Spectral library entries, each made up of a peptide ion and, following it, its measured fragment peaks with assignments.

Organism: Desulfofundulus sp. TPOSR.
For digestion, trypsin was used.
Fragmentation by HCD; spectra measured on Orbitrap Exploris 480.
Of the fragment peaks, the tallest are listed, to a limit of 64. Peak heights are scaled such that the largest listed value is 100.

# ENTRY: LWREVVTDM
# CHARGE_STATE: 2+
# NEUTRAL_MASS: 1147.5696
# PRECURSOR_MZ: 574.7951
n,Peak m/z,int,Annotation
1,104.053,26,imm(M)
2,120.082,5,
3,129.103,13,
4,133.033,15,
5,141.103,11,
6,150.059,83,y(1)
7,159.093,5,imm(W)
8,171.077,11,
9,173.129,4,int(VT-CO)
10,183.114,4,int(VT-H2O)
11,189.088,15,int(TD-CO)
12,199.072,5,int(TD-H2O)
13,200.140,4,
14,201.125,8,int(VT)
15,207.114,7,
16,217.083,57,int(TD)
17,219.081,13,
18,230.050,4,
19,235.110,4,
20,247.076,10,y(2)-H2O
21,265.087,67,y(2)
22,272.177,6,a(2)
23,298.142,5,
24,328.700,14,
25,342.696,9,b(5)++
26,348.124,4,y(3)-H2O
27,366.134,15,y(3)
28,378.234,18,
29,433.751,4,b(7)-H2O++
30,442.756,6,b(7)++
31,456.277,12,b(3)
32,491.262,4,b(8)-H2O++
33,557.316,6,
34,568.292,5,b(4)-NH3
35,571.300,4,int(WREV)
36,585.316,17,b(4)
37,632.395,4,
38,633.388,5,
39,656.391,24,a(5)
40,670.372,6,
41,678.374,6,
42,683.398,5,
43,684.386,75,b(5)
44,700.365,10,
45,753.412,4,
46,755.460,46,a(6)
47,765.499,4,
48,783.456,100,b(6)
49,785.435,5,
50,801.443,5,
51,840.485,20,
52,841.499,8,
53,849.415,16,y(7)
54,856.509,19,a(7)
55,866.494,26,b(7)-H2O
56,884.504,41,b(7)
57,886.439,9,
58,914.522,4,
59,921.507,4,
60,927.551,6,
61,991.541,5,
62,999.530,87,b(8)
63,1017.515,4,
64,1035.499,10,y(8)
Match confidence: high

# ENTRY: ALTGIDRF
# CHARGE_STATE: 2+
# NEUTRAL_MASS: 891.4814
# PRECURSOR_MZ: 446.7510
n,Peak m/z,int,Annotation
1,101.283,1,
2,101.905,2,
3,120.081,15,imm(F)
4,129.103,4,
5,132.103,3,
6,136.076,2,
7,157.082,2,
8,157.118,4,
9,157.134,71,a(2)
10,159.078,4,int(TG)
11,175.121,2,
12,185.130,22,b(2)
13,187.146,2,int(LT-CO)
14,215.140,3,int(LT)
15,240.173,2,
16,275.655,2,y(4)++
17,286.179,2,b(3)
18,322.191,10,y(2)
19,324.178,2,
20,345.039,2,
21,354.689,5,y(6)++
22,359.683,3,
23,360.704,2,
24,361.205,5,
25,364.210,3,b(7)++
26,395.201,5,
27,402.224,11,y(7)-H2O++
28,402.732,3,
29,420.189,2,y(3)-NH3
30,437.216,14,y(3)
31,437.746,5,p-H2O++
32,438.232,3,
33,460.252,4,
34,519.286,2,
35,543.294,3,
36,550.303,14,y(4)
37,561.303,10,
38,577.266,3,
39,590.302,2,y(5)-NH3
40,607.323,55,y(5)
41,622.343,2,
42,623.341,2,
43,624.349,2,
44,664.345,3,
45,690.361,4,y(6)-H2O
46,691.347,5,y(6)-NH3
47,708.372,100,y(6)
48,709.519,3,
49,718.353,17,
50,735.379,3,
51,736.355,2,
52,803.456,4,
53,821.457,2,y(7)
54,822.440,2,
Match confidence: high

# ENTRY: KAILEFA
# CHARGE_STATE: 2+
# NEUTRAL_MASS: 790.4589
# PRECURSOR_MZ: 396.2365
n,Peak m/z,int,Annotation
1,104.688,3,
2,120.081,100,imm(F)
3,120.092,6,
4,129.103,5,
5,136.076,7,
6,143.120,4,
7,174.306,4,
8,175.121,5,
9,199.182,11,int(IL-CO)
10,199.614,4,
11,200.141,4,b(2)
12,227.179,6,int(IL)
13,231.114,4,
14,237.123,18,y(2)
15,251.102,4,
16,253.397,4,
17,294.684,5,
18,312.466,4,
19,313.227,8,b(3)
20,330.204,6,
21,385.227,4,
22,411.734,9,
23,424.258,5,
24,426.311,14,b(4)
25,442.272,10,
26,469.248,5,
27,527.359,6,a(5)
28,555.353,29,b(5)
29,564.317,21,
30,648.578,4,
31,648.730,3,
32,677.404,15,
33,702.430,4,b(6)
34,794.542,4,
Match confidence: fairly high

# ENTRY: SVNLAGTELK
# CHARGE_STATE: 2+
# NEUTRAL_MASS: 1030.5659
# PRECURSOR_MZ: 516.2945
n,Peak m/z,int,Annotation
1,101.072,4,
2,102.056,6,imm(E)
3,104.053,6,
4,110.072,8,
5,114.092,3,
6,120.081,6,
7,129.103,24,y(1)-H2O
8,130.087,5,y(1)-NH3
9,131.082,2,int(GT-CO)
10,136.076,8,
11,141.103,3,
12,143.119,3,
13,147.113,9,y(1)
14,159.078,4,int(GT)
15,159.114,100,a(2)
16,173.093,2,
17,175.120,5,
18,183.114,3,
19,183.150,2,
20,187.109,28,b(2)
21,187.143,7,
22,200.140,21,int(NL-CO)
23,214.120,2,int(VN)
24,215.140,3,
25,223.108,3,
26,228.135,11,int(NL)
27,246.157,2,
28,260.198,9,y(2)
29,288.121,3,int(GTE)
30,299.172,3,int(NLA)
31,301.152,24,b(3)
32,302.141,3,
33,341.149,3,
34,359.159,3,int(AGTE)
35,371.229,3,y(3)-H2O
36,389.242,2,y(3)
37,406.214,3,
38,414.238,4,b(4)
39,444.246,2,
40,454.234,3,
41,459.219,3,
42,459.721,4,
43,472.249,3,
44,490.287,4,y(4)
45,495.932,3,
46,507.758,7,
47,529.300,3,y(5)-H2O
48,547.311,30,y(5)
49,576.333,3,
50,586.289,3,
51,600.338,3,y(6)-H2O
52,603.321,2,
53,618.349,60,y(6)
54,644.862,3,
55,659.866,3,
56,693.389,2,
57,731.437,22,y(7)
58,741.417,4,
59,744.467,4,
60,827.462,3,y(8)-H2O
61,828.447,12,y(8)-NH3
62,835.418,2,
63,845.477,67,y(8)
64,955.526,2,
Match confidence: high

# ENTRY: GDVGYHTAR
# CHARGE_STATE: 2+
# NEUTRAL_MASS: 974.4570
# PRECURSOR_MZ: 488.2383
n,Peak m/z,int,Annotation
1,102.056,5,
2,110.072,13,imm(H)
3,127.051,9,
4,129.103,65,
5,136.076,10,imm(Y)
6,147.114,12,
7,172.072,32,
8,173.057,10,b(2)
9,175.120,26,y(1)
10,187.109,5,
11,201.124,31,
12,226.120,7,
13,229.119,12,
14,233.631,6,y(4)-H2O++
15,240.135,15,
16,242.637,24,y(4)++
17,243.143,7,
18,246.157,8,y(2)
19,258.147,9,
20,271.141,12,
21,272.127,7,b(3)
22,276.158,10,
23,287.137,4,
24,306.161,5,
25,324.167,15,y(5)++
26,329.148,12,b(4)
27,333.189,5,
28,338.163,9,
29,343.677,5,y(6)-H2O++
30,347.205,24,y(3)
31,352.679,36,y(6)++
32,359.242,5,
33,366.198,14,
34,374.712,58,
35,402.214,43,y(7)++
36,407.209,5,
37,424.671,6,
38,429.217,19,
39,430.228,20,
40,439.232,21,
41,456.282,9,
42,459.727,7,y(8)++
43,462.233,8,
44,471.242,6,
45,479.235,12,p-H2O++
46,479.746,6,
47,480.255,7,
48,484.265,56,y(4)
49,504.227,5,
50,521.252,48,
51,533.270,12,
52,620.321,80,
53,629.275,6,b(6)
54,634.320,39,
55,647.330,24,y(5)
56,675.321,8,
57,687.338,8,
58,698.299,6,
59,704.351,100,y(6)
60,716.317,8,
61,748.417,74,
62,801.402,5,
63,803.421,14,y(7)
64,877.460,24,
Match confidence: high

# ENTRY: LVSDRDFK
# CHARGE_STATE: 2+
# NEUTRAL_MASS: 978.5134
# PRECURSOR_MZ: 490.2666
n,Peak m/z,int,Annotation
1,102.055,1,
2,120.081,3,imm(F)
3,129.103,12,y(1)-H2O
4,130.087,5,y(1)-NH3
5,136.076,3,
6,147.114,12,y(1)
7,157.134,1,
8,175.119,2,
9,185.166,53,a(2)
10,213.161,13,b(2)
11,246.159,1,
12,272.136,2,int(DR)
13,276.172,2,y(2)-H2O
14,294.183,30,y(2)
15,359.169,2,int(SDR)
16,374.692,1,
17,375.238,1,
18,384.191,4,y(6)++
19,403.215,1,
20,433.724,8,y(7)++
21,437.213,1,
22,457.173,1,
23,474.195,3,int(SDRD)
24,481.258,3,p-H2O++
25,514.260,1,
26,565.314,6,y(4)
27,571.322,2,b(5)
28,573.266,4,
29,593.276,1,
30,613.310,1,
31,614.367,5,
32,621.260,2,
33,638.287,1,
34,639.276,10,
35,662.336,1,y(5)-H2O
36,663.324,1,
37,668.336,1,b(6)-H2O
38,669.329,1,b(6)-NH3
39,680.338,5,y(5)
40,686.350,45,b(6)
41,738.344,2,
42,749.361,9,y(6)-H2O
43,750.351,7,y(6)-NH3
44,767.372,100,y(6)
45,768.552,1,
46,776.365,1,
47,794.372,1,
48,805.426,4,a(7)
49,833.417,5,b(7)
50,834.432,1,
51,848.429,3,y(7)-H2O
52,851.429,2,
53,855.485,2,
54,866.441,24,y(7)
55,877.421,1,
56,905.414,3,
Match confidence: high